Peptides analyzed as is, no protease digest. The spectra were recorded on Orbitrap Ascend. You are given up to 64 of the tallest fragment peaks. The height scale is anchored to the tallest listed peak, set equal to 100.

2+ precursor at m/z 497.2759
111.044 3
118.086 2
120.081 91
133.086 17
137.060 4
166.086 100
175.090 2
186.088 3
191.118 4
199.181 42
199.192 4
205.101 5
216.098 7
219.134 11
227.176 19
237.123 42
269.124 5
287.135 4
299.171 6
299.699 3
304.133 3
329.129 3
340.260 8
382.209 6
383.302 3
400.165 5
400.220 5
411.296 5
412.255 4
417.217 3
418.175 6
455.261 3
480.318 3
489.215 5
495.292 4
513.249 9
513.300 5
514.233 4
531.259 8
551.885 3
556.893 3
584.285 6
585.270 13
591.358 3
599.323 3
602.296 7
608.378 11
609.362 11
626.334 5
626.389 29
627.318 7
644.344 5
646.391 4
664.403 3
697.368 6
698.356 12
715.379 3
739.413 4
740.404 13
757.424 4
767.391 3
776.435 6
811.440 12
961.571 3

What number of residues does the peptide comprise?
Number of residues: 9.

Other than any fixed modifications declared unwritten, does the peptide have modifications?
No modifications to list.

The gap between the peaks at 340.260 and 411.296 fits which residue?
Gap: 71.036 | Match: alanine (A) | Residue mass: 71.037

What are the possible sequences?
LIIANTMAF, firm, 99%

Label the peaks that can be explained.
120.081 is imm F | 166.086 is y1+ | 186.088 is AN internal | 199.181 is a2+ | 216.098 is NT internal | 227.176 is b2+ | 237.123 is y2+ | 269.124 is ANT-H2O internal | 287.135 is ANT internal | 299.171 is IAN internal | 304.133 is TMA internal | 340.260 is b3+ | 383.302 is a4+ | 400.220 is IANT internal | 411.296 is b4+ | 412.255 is IIAN internal | 418.175 is ANTM internal | 608.378 is b6-H2O+ | 609.362 is b6-NH3+ | 626.389 is b6+ | 739.413 is b7-H2O+ | 740.404 is b7-NH3+ | 757.424 is b7+ | 811.440 is b8-NH3+